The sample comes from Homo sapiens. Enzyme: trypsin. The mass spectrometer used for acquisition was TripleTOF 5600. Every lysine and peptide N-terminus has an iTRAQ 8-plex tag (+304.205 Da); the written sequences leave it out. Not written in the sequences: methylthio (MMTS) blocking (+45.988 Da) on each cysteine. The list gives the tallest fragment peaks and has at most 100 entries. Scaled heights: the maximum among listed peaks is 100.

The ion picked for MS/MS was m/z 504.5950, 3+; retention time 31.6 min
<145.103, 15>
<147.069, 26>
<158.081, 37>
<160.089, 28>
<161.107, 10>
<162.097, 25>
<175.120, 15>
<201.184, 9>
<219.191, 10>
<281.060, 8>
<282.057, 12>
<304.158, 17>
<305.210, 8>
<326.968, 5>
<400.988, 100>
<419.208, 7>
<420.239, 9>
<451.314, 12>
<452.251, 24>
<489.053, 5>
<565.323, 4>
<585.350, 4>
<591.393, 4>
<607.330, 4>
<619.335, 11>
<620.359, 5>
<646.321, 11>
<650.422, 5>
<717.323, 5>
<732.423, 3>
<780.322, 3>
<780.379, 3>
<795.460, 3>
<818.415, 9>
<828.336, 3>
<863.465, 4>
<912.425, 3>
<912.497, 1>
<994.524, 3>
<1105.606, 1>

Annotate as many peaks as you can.
- 175.120: y1
- 304.158: y2
- 452.251: b1
- 646.321: y5
- 818.415: y7
- 994.524: b6

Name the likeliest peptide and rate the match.
M(+15.99)IETAQVDER (prob. 0.99)

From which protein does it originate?
Ras-related protein Rab-21 (RAB21, Q9UL25), residues 180 to 189.